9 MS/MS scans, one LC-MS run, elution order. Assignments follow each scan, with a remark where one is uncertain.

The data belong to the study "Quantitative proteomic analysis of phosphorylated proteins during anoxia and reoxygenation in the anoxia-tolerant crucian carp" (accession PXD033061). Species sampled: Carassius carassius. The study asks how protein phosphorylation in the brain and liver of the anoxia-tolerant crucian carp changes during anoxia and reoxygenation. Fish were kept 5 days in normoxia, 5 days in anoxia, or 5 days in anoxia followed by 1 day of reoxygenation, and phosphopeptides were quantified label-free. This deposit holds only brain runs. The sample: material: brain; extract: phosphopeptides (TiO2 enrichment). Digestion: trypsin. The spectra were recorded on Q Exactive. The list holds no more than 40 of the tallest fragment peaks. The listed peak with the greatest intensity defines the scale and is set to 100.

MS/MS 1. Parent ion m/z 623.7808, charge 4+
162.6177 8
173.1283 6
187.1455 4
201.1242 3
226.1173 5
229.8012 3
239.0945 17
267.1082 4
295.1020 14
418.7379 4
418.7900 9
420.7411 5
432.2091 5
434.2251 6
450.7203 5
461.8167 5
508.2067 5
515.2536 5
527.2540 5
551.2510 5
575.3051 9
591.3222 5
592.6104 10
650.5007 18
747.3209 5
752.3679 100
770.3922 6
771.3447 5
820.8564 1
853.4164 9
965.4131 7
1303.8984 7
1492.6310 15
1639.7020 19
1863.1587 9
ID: N(deam)GYEAGKKDHEDFFTPQQHDK, probability 70%
Ion assignments: 527.2540 = y4, 752.3679 = y6, 853.4164 = y7, 551.2510 = b10 2+, 1492.6310 = b13, 1639.7020 = b14, 226.1173 = int PQ, 267.1082 = int HE

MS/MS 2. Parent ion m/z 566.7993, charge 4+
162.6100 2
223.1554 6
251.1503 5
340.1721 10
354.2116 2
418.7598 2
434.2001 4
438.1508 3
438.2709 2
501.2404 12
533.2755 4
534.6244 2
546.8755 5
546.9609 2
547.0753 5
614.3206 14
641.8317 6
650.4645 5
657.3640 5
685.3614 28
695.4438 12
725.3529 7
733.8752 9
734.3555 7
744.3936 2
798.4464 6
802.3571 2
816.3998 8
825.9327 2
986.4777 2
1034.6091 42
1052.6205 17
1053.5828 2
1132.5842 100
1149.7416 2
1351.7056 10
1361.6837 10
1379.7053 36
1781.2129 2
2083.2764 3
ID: DRTQLAISPN(deam)NHEVHIYKK, probability 55% / DRTQLAISPNN(deam)HEVHIYKK, probability 30% / DRTQIAISPN(deam)NHEVHIYKK, probability 5%
Ion assignments, assuming the first: 438.2709 = y3, 1053.5828 = y8, 641.8317 = y10 2+, 1379.7053 = y11, 733.8752 = y12 2+, 825.9327 = y14 2+, 501.2404 = b4, 614.3206 = b5, 685.3614 = b6, 798.4464 = b7, 1361.6837 = y11-H2O, 725.3529 = y12-NH3 2+, 986.4777 = b17-H2O 2+, 657.3640 = a6, 1132.5842 = precursor 2+

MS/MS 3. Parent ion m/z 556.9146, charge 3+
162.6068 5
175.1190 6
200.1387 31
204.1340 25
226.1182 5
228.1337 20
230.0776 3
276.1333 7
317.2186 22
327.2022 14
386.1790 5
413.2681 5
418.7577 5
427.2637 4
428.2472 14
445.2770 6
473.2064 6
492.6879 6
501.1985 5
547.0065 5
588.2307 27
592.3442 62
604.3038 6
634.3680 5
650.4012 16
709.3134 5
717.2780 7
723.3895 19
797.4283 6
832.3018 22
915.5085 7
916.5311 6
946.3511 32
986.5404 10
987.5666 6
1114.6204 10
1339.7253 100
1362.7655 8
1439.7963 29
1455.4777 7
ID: SDRNN(deam)EDNMFQIGK, probability 85% / SDRN(deam)NEDNMFQIGK, probability 10%
Modifications: deamidation on N5
Order not shown by the fragments: S1-N4, G13-K14
Ion assignments, assuming the first: 204.1340 = y2, 317.2186 = y3, 445.2770 = y4, 592.3442 = y5, 723.3895 = y6, 473.2064 = b4, 588.2307 = b5, 717.2780 = b6, 832.3018 = b7, 946.3511 = b8, 427.2637 = y4-H2O, 428.2472 = y4-NH3, 230.0776 = int NN(deam), 276.1333 = int FQ, 386.1790 = int DRN

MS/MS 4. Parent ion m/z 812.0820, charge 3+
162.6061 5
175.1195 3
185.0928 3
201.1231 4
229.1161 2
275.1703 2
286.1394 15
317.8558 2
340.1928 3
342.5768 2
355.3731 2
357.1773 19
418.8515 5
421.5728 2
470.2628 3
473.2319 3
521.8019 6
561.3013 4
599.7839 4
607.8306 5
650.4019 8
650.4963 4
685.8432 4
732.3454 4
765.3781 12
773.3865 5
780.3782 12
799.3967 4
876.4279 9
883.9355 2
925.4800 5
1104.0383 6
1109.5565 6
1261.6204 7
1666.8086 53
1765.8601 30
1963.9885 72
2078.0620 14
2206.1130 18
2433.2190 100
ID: DLGAIAQVHAEN(deam)GDIIVEEQRR, probability 85%
Modifications: deamidation on N12
Order not shown by the fragments: D1-L2, A6-Q7, A10-N12, G13-D14, I15-R21
Ion assignments: 175.1195 = y1, 521.8019 = y8 2+, 607.8306 = y10 2+, 765.3781 = y13 2+, 1666.8086 = y14, 1765.8601 = y15, 2078.0620 = y18, 2206.1130 = y20, 229.1161 = b2, 286.1394 = b3, 357.1773 = b4, 470.2628 = b5, 799.3967 = y6-NH3, 201.1231 = a2

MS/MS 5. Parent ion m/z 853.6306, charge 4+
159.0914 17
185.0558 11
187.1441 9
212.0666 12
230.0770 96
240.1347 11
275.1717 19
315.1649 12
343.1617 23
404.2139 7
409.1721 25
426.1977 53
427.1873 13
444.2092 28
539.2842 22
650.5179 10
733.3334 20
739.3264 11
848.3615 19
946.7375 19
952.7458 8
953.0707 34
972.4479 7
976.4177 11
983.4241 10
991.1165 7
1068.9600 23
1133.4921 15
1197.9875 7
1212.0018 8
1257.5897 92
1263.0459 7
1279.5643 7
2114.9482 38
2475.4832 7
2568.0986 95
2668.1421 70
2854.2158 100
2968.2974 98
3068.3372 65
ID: DNLTLWTSDTQGDGEEQNKPALQDAEEEKQ + a sodium ion in place of a proton (+21.982 Da) (site open), probability 40%
Ion assignments: 275.1717 = y2, 404.2139 = y3, 733.3334 = y6, 848.3615 = y7, 976.4177 = y8, 1257.5897 = y11, 1068.9600 = y19 2+, 2568.0986 = y23, 2968.2974 = y26, 230.0770 = b2, 343.1617 = b3, 444.2092 = b4, 212.0666 = b2-H2O, 426.1977 = b4-H2O, 427.1873 = b4-NH3, 539.2842 = b5-H2O, 315.1649 = a3, 159.0914 = immonium W

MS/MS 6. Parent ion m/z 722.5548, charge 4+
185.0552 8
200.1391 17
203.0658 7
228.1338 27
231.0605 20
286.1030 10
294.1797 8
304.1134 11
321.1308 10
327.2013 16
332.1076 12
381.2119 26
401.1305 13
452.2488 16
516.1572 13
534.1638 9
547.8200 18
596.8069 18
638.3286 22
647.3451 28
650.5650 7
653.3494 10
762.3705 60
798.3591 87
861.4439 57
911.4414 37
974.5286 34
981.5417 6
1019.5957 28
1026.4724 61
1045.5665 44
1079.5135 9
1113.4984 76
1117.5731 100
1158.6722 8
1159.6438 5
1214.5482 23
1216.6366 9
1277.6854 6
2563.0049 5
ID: EAC(cam)REAY(ph)N(deam)LVRDDTSDIC(cam)WASFK, probability 85%
Modifications: carbamidomethylation on C3, phosphorylation on Y7, deamidation on N8 and carbamidomethylation on C18
Order not shown by the fragments: E1-D13, F22-K23
Ion assignments: 294.1797 = y2, 381.2119 = y3, 452.2488 = y4, 638.3286 = y5, 798.3591 = y6, 911.4414 = y7, 1026.4724 = y8, 1113.4984 = y9, 1214.5482 = y10, 286.1030 = int DTS-H2O, 304.1134 = int DTS, 332.1076 = int DDT

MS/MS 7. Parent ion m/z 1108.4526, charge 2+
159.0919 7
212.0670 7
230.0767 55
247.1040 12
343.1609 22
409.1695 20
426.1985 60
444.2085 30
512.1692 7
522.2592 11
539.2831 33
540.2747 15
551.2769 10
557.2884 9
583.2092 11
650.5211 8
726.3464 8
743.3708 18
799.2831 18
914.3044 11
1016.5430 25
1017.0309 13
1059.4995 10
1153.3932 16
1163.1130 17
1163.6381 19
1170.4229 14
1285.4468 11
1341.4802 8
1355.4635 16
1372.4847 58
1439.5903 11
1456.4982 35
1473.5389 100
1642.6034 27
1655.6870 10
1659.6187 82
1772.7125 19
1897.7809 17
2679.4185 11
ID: DNLTLWTSDQQDSEAGDANN plus a sodium ion in place of a proton (+21.982 Da), site not determined, probability 90%
Ion assignments: 247.1040 = y2, 799.2831 = y8, 914.3044 = y9, 1170.4229 = y11, 1285.4468 = y12, 1372.4847 = y13, 1473.5389 = y14, 1659.6187 = y15, 1772.7125 = y16, 230.0767 = b2, 343.1609 = b3, 444.2085 = b4, 557.2884 = b5, 743.3708 = b6, 1655.6870 = b14, 1153.3932 = y11-NH3, 1355.4635 = y13-NH3, 1456.4982 = y14-NH3, 1642.6034 = y15-NH3, 212.0670 = b2-H2O, 426.1985 = b4-H2O, 539.2831 = b5-H2O, 540.2747 = b5-NH3, 726.3464 = b6-NH3, 159.0919 = immonium W

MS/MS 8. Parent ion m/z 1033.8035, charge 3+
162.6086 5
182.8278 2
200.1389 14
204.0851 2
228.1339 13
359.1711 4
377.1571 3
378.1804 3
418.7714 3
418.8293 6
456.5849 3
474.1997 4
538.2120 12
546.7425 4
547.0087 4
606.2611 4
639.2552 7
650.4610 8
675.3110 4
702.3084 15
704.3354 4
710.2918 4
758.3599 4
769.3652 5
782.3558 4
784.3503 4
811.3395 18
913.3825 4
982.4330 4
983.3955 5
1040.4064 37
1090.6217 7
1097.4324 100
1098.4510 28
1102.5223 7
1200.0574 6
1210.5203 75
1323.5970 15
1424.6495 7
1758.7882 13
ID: NLMDEVVEATKN(deam)GC(cam)ITIIGGGDTATC(cam)C(cam)AK, probability 90%
Modifications: deamidation on N12, carbamidomethylation on C14, carbamidomethylation on C26 and carbamidomethylation on C27
Order not shown by the fragments: N1-L2, E5-V6, V7-T10, K11-C14, G21-D22, C27-K29
Ion assignments: 378.1804 = y3, 538.2120 = y4, 639.2552 = y5, 710.2918 = y6, 811.3395 = y7, 983.3955 = y9, 1040.4064 = y10, 1097.4324 = y11, 1210.5203 = y12, 1323.5970 = y13, 1424.6495 = y14, 769.3652 = y15 2+, 228.1339 = b2, 359.1711 = b3, 474.1997 = b4, 702.3084 = b6, 1102.5223 = b10, 784.3503 = b7-NH3, 913.3825 = b8-NH3, 1758.7882 = b16-H2O, 200.1389 = a2

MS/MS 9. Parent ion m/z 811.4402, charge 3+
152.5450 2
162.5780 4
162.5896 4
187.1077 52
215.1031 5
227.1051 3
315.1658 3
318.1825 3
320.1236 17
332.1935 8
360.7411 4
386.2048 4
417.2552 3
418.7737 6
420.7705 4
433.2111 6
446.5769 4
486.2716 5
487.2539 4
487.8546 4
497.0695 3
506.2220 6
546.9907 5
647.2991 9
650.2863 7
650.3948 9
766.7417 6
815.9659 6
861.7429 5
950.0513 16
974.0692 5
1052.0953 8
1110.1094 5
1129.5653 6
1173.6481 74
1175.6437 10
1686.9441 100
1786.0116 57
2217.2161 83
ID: DVDGFLVGGASLKPEFID(me)IINAK, probability 20% / DVDGFLVGGASLKPE(me)FIDIINAK, probability 20%
Ion assignments, assuming the first: 332.1935 = y3, 1173.6481 = y10, 1686.9441 = y16, 1786.0116 = y17, 950.0513 = y18 2+, 1052.0953 = y20 2+, 215.1031 = b2, 647.2991 = b6, 315.1658 = y3-NH3, 187.1077 = a2, 318.1825 = int GFL, 320.1236 = int DGF, 433.2111 = int DGFL, 487.2539 = int PEFI